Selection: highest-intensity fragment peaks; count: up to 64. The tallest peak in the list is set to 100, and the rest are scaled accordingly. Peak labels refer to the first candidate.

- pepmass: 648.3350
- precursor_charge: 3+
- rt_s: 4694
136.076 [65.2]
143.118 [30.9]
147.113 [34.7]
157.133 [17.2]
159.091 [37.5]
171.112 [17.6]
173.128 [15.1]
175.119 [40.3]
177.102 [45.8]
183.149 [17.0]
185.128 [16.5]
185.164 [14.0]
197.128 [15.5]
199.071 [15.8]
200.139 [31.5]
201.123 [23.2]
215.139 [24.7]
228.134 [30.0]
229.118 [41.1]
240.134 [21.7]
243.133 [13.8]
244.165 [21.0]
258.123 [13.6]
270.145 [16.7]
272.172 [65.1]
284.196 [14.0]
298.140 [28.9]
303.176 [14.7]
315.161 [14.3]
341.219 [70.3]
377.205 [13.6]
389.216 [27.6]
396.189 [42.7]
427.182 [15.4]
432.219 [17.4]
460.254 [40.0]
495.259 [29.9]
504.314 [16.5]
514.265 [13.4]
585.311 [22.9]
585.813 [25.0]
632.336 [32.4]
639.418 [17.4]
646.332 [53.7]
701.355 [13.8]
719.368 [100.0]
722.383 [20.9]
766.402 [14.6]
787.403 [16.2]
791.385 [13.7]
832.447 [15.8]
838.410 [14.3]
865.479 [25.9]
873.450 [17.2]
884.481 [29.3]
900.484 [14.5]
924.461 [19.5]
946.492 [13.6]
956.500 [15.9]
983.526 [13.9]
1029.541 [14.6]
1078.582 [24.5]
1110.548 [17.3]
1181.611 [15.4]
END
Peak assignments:
175.12 y1 +R
303.18 y3 +GA
432.22 y4 +E
632.34 y6 +SL
719.37 y7 +S
832.45 y8 +I
946.49 y9 +N
396.19 b4
495.26 b5 +V
722.38 b7 +QV
701.36 y7-H2O
240.13 a3
Best candidate: (-17.03)-QGVQVQVSTSNISSLEGAR (99%)
Mass error: +3.9 ppm
Explained intensity: 22%
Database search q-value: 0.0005
Organism: Homo sapiens
Precursor neutral mass: 1941.983 Da
Order not fixed by the main ion series: Q1-Q4, Q6-V7, S8-S10, S14-L15, G17-A18

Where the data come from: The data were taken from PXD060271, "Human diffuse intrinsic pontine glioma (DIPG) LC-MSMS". Sample species: Homo sapiens. Peptides were generated by digestion with trypsin. Mass spectrometer: Q Exactive HF. Fragmentation method: HCD.